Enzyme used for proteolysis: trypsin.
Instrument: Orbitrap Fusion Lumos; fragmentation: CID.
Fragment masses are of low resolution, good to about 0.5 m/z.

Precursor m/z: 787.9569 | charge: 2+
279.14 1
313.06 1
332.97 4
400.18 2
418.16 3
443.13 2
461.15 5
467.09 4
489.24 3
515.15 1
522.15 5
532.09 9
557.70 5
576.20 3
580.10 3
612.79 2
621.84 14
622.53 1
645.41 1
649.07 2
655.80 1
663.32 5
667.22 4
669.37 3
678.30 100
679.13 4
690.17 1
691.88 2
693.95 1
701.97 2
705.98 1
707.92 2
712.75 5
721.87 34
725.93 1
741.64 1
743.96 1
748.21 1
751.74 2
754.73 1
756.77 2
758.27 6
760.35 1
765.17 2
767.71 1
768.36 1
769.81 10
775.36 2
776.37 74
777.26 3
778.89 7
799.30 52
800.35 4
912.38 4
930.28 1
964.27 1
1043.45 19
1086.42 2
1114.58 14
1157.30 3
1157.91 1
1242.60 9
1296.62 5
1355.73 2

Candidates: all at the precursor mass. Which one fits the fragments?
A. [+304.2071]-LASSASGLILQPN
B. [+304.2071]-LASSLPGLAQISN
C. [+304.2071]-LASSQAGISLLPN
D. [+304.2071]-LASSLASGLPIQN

(B)
b and y ions with a match: 8 for A, 19 for B, 7 for C and 9 for D.

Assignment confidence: very strong
Annotation:
- y(3), 332.97
- b(1), 418.16
- y(4), 461.15
- b(2), 489.24
- y(5), 532.09
- b(3), 576.20
- b(4), 663.32
- b(5)-H2O, 758.27
- b(5), 776.37
- b(5) M+1, 777.26
- parent-H2O(2+), 778.89
- y(8), 799.30
- y(8) M+1, 800.35
- b(8), 1043.45
- b(9), 1114.58
- b(10), 1242.60
- b(11), 1355.73